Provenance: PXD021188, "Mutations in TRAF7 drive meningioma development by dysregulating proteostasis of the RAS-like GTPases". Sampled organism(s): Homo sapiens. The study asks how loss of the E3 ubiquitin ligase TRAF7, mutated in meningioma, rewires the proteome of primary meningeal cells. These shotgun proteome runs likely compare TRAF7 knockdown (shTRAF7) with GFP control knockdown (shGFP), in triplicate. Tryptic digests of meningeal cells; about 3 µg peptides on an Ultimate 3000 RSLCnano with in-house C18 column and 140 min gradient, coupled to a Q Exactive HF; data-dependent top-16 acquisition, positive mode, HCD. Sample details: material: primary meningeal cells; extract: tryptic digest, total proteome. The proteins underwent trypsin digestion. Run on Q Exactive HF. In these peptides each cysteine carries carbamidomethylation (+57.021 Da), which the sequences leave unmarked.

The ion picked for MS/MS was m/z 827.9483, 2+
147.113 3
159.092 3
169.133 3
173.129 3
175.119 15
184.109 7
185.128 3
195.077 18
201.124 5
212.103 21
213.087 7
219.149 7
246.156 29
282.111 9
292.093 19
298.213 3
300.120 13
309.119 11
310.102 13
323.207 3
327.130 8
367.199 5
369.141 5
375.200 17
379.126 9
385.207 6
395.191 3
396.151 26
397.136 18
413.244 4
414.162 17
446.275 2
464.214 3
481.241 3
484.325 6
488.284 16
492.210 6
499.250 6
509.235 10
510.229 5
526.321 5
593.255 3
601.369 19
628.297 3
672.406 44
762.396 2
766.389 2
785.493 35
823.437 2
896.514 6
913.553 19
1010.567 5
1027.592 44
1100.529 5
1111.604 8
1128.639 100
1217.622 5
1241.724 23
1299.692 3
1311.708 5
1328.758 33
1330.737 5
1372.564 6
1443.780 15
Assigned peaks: SI-CO internal (173.129); y1 (175.119); a2 (184.109); IA internal (185.128); b2-NH3 (195.077); SI internal (201.124); b2 (212.103); PD internal (213.087); y2 (246.156); PDS-H2O internal (282.111); IAL internal (298.213); PDS internal (300.120); b3-H2O (309.119); b3-NH3 (310.102); b3 (327.130); y3 (375.200); b4-H2O (396.151); b4-NH3 (397.136); b4 (414.162); y4 (488.284); b5-H2O (509.235); y5 (601.369); b6 (628.297); y6 (672.406); y7 (785.493); y8-NH3 (896.514); y8 (913.553); y9-NH3 (1010.567); y9 (1027.592); y10-NH3 (1111.604); y10 (1128.639); y11 (1241.724); y12 (1328.758); y13 (1443.780)
First choice: NPDSITNQIALLEAR (firm)
Mass error: +8.1 ppm; Explained intensity: 81%; Backbone bonds with an ion: 13 of 14; Taxon: Homo sapiens